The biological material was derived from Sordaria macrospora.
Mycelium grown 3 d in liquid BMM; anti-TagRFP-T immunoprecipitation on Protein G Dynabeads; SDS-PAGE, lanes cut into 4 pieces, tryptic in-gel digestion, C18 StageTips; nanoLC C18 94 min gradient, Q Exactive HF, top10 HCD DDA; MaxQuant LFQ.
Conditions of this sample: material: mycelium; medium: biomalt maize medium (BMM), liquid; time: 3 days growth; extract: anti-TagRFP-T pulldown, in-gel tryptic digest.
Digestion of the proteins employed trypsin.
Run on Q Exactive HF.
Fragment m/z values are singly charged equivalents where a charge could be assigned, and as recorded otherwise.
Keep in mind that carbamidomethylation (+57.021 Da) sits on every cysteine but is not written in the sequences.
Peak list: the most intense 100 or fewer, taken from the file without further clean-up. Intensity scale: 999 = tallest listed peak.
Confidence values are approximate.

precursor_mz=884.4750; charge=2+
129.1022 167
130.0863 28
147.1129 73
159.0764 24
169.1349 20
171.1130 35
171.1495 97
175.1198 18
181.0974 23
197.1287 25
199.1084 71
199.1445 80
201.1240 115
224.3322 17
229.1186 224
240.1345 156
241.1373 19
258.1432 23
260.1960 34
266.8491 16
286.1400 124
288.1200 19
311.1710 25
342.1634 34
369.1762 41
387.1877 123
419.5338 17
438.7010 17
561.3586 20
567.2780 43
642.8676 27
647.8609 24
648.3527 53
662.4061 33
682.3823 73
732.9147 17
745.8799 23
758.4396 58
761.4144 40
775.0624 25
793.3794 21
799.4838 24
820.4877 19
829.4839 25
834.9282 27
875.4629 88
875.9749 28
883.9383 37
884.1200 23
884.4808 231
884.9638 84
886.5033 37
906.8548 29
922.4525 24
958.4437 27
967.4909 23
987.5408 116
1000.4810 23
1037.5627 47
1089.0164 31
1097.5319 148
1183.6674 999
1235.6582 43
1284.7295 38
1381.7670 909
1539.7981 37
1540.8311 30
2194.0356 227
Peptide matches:
- VEGTPTPVTSHTTSIIK [99%]
Elemental formula: C77H130N20O27
Precursor error: -3.4 ppm
Share of listed intensity explained: 71%
Bond coverage: 12 of 16
Source protein: Mannose-1-phosphate guanyltransferase (SMACR_06963, A0A8S8ZJ48)
Position in protein: 390-406
Organism: Sordaria macrospora
Precursor neutral mass: 1766.935 Da
Fragment annotation:
mz,ion
147.1129,y1
260.1960,y2
561.3586,y5
662.4061,y6
886.5033,y8
987.5408,y9
1183.6674,y11
1284.7295,y12
642.8676,y12++
1381.7670,y13
834.9282,y16++
229.1186,b2
286.1400,b3
387.1877,b4
129.1022,y1-H2O
130.0863,y1-NH3
682.3823,y13-H2O++
732.9147,y14-H2O++
761.4144,y15-H2O++
369.1762,b4-H2O
567.2780,b6-H2O
745.8799,b15-H2O++
201.1240,a2
258.1432,a3
875.4629,prec-H2O++
884.4808,prec++
159.0764,int(GT)
169.1349,int(PV-CO)
171.1130,int(TP-CO)
181.0974,int(TP-H2O)
197.1287,int(PV)
199.1084,int(TP)
288.1200,int(EGT)